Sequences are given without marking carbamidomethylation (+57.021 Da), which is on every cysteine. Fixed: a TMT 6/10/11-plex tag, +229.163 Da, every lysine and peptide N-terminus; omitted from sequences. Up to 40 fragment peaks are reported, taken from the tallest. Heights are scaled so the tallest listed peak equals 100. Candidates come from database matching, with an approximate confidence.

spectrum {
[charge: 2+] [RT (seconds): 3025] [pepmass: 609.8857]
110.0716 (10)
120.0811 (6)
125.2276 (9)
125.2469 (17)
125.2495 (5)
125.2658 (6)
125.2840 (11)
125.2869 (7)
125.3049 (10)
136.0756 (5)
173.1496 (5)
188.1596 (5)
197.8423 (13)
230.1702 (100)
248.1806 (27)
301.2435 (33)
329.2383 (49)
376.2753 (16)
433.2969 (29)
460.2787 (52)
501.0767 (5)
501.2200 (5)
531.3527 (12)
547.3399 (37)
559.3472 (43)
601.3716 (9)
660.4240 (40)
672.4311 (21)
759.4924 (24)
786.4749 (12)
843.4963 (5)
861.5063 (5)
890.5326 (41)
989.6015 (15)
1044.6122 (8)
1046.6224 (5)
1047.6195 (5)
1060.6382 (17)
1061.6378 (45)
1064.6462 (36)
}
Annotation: 230.1702 -> whole tag | 460.2787 -> b2 | 329.2383 -> b1 | 559.3472 -> b3 | 890.5326 -> y6 | 660.4240 -> y4 | 547.3399 -> y3 | 301.2435 -> a1 | 433.2969 -> y2 | 759.4924 -> y5 | 672.4311 -> b4 | 376.2753 -> y1 | 531.3527 -> a3 | 786.4749 -> b5 | 601.3716 -> parent-17^2+ | 843.4963 -> b6
Proposed peptides:
- VMVLNGK, 99%
Modified residues: only the fixed ones
Formula: C49[13C]8H101N11[15N]2O13S
Cleavages seen: 6 of 6
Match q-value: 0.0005

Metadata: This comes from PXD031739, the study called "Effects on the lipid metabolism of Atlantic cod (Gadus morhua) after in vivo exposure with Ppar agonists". The biological source of the sample is Gadus morhua. Sample details: material: liver. The digestion used trypsin. These are HCD spectra acquired on Q Exactive.